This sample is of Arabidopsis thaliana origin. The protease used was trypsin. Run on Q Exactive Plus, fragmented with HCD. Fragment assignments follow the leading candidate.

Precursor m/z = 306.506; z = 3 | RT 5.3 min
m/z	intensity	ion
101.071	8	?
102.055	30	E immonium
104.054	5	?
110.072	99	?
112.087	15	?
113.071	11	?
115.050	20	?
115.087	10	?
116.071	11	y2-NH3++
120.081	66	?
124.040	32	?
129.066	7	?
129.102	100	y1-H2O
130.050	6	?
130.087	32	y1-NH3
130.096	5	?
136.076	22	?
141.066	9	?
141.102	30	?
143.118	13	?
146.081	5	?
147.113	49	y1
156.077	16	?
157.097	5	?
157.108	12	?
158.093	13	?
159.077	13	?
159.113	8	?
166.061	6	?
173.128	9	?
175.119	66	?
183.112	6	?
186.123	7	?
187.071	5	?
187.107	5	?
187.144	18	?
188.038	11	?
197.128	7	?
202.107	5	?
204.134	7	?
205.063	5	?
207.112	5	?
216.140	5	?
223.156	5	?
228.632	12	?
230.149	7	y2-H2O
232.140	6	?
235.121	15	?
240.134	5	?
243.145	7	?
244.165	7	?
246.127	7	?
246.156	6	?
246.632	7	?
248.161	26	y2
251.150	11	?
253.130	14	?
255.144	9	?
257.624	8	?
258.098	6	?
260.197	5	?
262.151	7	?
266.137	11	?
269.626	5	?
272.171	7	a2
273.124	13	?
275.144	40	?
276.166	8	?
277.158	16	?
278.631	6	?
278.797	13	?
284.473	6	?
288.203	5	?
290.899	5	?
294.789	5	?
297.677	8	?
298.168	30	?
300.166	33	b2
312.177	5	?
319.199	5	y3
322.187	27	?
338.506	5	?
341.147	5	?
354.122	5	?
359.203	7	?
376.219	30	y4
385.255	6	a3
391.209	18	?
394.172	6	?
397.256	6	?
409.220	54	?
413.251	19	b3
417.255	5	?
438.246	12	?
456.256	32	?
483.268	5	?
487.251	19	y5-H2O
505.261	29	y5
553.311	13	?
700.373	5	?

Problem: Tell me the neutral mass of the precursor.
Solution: 916.496 Da; that is (m/z − 1.00728) times 3.

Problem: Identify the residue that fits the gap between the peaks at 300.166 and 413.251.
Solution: The step is 113.085; leucine or isoleucine (L/I) has residue mass 113.084 and matches it.

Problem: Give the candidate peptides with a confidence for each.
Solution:
  K[GG]GIEGATK: 99%

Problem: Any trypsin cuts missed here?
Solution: It has none.

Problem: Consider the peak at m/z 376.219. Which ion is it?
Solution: The peak at m/z 376.219 is the ion y4, which here means the last 4 residues (GATK), charge 1+.

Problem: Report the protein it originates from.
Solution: Translationally-controlled tumor protein 1 (TCTP1, P31265), residues 112 to 119 (not unique: other genes encoding it, 1).